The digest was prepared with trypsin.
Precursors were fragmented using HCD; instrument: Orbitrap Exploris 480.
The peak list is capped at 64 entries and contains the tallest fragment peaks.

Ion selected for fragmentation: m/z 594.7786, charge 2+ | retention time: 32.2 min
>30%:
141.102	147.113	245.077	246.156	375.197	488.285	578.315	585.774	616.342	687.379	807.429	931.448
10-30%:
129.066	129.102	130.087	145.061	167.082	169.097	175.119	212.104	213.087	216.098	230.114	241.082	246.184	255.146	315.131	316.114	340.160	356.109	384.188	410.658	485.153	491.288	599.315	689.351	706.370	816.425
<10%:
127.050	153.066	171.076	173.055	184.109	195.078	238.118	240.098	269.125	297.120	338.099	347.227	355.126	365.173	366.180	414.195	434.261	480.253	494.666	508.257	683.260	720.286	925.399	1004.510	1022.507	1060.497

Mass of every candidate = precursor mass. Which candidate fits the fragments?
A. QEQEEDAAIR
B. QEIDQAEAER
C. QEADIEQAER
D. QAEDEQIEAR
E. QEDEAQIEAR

(E)
Matching b and y ions: 3 for A, 4 for B, 4 for C, 6 for D and 9 for E.

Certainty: secure
Peaks accounted for: 175.119 (y1), 230.114 (a2), 240.098 (b2-H2O), 241.082 (b2-NH3), 245.077 (internal ED), 246.156 (y2), 316.114 (internal DEA), 355.126 (b3-H2O), 356.109 (b3-NH3), 375.197 (y3), 485.153 (b4-NH3), 488.285 (y4), 585.774 (precursor-H2O(2+)), 599.315 (y5-NH3), 616.342 (y5), 683.260 (b6-H2O), 687.379 (y6), 816.425 (y7), 925.399 (b8-H2O), 931.448 (y8), 1060.497 (y9)